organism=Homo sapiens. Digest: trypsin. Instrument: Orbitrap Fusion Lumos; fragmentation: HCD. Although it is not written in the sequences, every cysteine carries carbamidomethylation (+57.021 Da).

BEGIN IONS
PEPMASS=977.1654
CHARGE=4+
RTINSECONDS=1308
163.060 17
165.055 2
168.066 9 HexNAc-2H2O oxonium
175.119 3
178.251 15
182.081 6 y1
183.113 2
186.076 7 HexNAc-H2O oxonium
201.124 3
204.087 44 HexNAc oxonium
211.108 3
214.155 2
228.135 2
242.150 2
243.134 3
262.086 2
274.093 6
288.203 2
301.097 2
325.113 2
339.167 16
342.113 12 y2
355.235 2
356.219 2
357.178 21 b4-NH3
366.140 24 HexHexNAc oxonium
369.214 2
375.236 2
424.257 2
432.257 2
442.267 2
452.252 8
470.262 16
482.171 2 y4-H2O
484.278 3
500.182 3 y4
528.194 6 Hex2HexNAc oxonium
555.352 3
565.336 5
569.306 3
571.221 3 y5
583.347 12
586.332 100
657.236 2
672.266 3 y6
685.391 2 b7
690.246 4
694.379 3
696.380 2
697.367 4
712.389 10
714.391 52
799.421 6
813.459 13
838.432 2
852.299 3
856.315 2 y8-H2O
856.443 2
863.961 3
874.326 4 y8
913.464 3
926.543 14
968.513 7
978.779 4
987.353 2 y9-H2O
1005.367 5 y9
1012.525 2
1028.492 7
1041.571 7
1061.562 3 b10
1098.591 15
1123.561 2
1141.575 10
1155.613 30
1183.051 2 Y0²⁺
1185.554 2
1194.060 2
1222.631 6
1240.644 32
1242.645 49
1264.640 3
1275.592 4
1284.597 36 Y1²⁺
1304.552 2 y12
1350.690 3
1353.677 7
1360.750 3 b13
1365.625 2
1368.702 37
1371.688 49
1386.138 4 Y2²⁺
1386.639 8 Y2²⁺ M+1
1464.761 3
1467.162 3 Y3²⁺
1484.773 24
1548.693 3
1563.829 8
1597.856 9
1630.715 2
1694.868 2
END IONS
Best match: STGKPTLYN[Glycan:HexNAc2Hex7]VSLVMSDTAGTCY 90%
Modified residues: an N-glycan of composition HexNAc2Hex7 on N9; Molecular formula: C159H257N27O81S2; Calculated monoisotopic mass: 3904.6263 Da; Explained intensity: 24%; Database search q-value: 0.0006; Protein match: Immunoglobulin mu heavy chain (P0DOX6); Measured neutral mass: 3904.632 Da; Stretches of unproven order: S1-L7, Y8-V10, S11-V13, S15-D16, G19-T20